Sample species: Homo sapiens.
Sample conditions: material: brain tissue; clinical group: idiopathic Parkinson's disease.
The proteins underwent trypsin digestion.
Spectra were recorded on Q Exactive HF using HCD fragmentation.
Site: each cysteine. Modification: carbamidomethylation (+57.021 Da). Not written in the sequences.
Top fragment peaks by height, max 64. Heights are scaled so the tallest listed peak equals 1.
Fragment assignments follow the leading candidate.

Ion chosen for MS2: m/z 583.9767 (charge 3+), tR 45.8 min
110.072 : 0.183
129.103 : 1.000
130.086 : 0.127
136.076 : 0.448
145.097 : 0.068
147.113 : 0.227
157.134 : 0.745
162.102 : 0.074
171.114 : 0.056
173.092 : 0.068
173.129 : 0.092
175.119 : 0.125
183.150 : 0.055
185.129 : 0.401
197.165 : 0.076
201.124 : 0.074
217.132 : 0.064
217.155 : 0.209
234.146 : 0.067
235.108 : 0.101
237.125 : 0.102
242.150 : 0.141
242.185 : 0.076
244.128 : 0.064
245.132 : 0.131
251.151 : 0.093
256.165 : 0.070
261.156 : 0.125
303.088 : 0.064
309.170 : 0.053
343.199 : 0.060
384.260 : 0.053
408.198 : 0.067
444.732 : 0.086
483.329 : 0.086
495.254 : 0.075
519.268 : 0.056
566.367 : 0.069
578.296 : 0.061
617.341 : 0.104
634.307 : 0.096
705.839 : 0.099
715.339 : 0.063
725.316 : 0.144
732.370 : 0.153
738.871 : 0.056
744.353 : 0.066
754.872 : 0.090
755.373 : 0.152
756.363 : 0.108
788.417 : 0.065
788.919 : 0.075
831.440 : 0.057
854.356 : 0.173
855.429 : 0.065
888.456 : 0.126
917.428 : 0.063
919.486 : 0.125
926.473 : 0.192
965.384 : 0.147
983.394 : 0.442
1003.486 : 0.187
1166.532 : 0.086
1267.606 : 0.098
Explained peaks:
| m/z | ion |
|---|---|
| 129.103 | y1-H2O |
| 136.076 | imm. Y |
| 147.113 | y1 |
| 1003.486 | y9 |
| 732.370 | y6 |
| 755.373 | y14^2+ iso1 |
| 242.150 | int. AAV |
| 130.086 | y1-NH3 |
| 888.456 | y8 |
| 919.486 | b9 |
| 261.156 | y2 |
| 617.341 | y5 |
| 1267.606 | y11 |
| 634.307 | y11^2+ |
| 754.872 | y14^2+ |
| 444.732 | y8^2+ |
| 483.329 | b5 |
| 1166.532 | y10 |
| 242.185 | b2 |
| 256.165 | int. LAA |
| 566.367 | b6-H2O |
| 244.128 | y2-NH3 |
| 715.339 | y6-NH3 |
| 578.296 | prec-NH3^3+ |
| 343.199 | int. AAVT |
| 831.440 | y7 |
| 309.170 | y5^2+ |
| 384.260 | b4 |
Best hit: KLAAVTYN(+0.98)GVDNNKNK
Reliability: 99%
Alternative assignments: none
Modifications: deamidation on N8; Chemical formula: C75H124N22O26; Theoretical neutral mass: 1748.9057 Da; Intensity explained: 46%; Backbone bonds with an ion: 11 of 15; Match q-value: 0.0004; Protein match: Septin-7 (SEPTIN7, Q16181); Measured neutral mass: 1748.908 Da